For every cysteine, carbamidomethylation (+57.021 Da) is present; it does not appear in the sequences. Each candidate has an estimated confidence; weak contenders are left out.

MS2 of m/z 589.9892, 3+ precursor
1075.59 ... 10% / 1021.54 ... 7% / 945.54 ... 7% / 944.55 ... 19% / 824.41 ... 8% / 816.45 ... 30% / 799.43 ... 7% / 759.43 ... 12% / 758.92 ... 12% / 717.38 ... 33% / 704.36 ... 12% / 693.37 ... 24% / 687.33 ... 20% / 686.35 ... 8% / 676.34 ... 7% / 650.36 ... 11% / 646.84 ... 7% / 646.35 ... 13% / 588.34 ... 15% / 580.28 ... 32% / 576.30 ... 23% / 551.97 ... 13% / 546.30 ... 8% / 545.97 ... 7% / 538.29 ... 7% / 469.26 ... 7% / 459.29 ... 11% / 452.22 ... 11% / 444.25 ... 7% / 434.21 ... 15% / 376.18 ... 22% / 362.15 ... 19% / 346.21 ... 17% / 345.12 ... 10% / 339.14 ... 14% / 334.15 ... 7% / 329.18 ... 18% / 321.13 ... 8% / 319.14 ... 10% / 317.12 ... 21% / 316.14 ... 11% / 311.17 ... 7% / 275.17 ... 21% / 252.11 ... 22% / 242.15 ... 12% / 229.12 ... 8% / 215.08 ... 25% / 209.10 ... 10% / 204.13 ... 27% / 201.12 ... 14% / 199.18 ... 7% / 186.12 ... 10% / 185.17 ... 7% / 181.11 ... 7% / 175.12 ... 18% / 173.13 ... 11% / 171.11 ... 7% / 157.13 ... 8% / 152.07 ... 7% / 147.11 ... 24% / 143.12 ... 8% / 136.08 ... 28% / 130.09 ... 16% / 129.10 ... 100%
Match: [Carbamyl]-AHSIQIMKVEEIAAGK, probability 90%
Modified residues: carbamylation on the N-terminus; Calculated monoisotopic mass: 1766.9349 Da; Matched intensity: 61%; Cleavages seen: 15 of 15; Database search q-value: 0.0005; Precursor neutral mass: 1766.946 Da
Identified fragments: 147.11: y1 | 204.13: y2 | 275.17: y3 | 346.21: y4 | 459.29: y5 | 588.34: y6 | 717.38: y7 | 816.45: y8 | 944.55: y9 | 1075.59: y10 | 538.29: y10(2+) | 758.92: y14(2+) | 551.97: y15(3+) | 252.11: b2 | 339.14: b3 | 452.22: b4 | 580.28: b5 | 693.37: b6 | 824.41: b7 | 129.10: y1-H2O | 130.09: y1-NH3 | 186.12: y2-H2O | 329.18: y4-NH3 | 799.43: y8-NH3 | 650.36: y12-NH3(2+) | 321.13: b3-H2O | 434.21: b4-H2O | 676.34: b6-NH3 | 173.13: int(SI-CO) | 201.12: int(SI) | 229.12: int(VE) | 242.15: int(IQ)

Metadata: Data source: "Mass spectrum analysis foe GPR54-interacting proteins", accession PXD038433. Species sampled: Mus musculus. Recorded for this sample: strain: RAW264.7; material: macrophage cell line whole-cell lysate; time: 20 minutes; extract: anti-Gpr54 immunoprecipitation, on-bead tryptic digest. Protease for the digest: trypsin. The spectra come from Q Exactive, and fragmentation was by HCD.